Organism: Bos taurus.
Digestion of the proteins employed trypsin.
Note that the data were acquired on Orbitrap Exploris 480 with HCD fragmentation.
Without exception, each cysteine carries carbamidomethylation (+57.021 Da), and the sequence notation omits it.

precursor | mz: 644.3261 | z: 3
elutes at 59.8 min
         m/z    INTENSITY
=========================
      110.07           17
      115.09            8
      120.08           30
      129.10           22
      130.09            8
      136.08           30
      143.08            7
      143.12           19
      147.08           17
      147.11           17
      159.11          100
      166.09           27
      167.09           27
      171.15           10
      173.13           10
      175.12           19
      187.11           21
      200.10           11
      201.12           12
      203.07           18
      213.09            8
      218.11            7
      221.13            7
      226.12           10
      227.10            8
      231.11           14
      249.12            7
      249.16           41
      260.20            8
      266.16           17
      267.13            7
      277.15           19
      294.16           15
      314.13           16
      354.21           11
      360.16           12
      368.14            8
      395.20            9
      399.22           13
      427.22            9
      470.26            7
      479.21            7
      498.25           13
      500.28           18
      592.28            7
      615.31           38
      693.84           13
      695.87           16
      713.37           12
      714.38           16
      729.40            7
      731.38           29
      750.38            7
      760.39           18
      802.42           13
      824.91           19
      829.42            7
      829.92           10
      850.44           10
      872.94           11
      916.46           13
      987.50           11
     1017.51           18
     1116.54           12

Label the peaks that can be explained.
a2 = 159.11, Y immonium = 136.08, y1-H2O = 129.10, b2 = 187.11, H immonium = 110.07, y1 = 147.11, y12²⁺ = 693.84, y9 = 1116.54, y8 = 987.50, y16²⁺ = 872.94, y7 = 850.44, y15²⁺+i = 829.92, y1-NH3 = 130.09, y2 = 260.20, y15²⁺ = 829.42, y13²⁺ = 750.38

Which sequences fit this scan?
SVSGTLGNVEHGNQYQIK (99%)

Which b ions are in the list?
b2.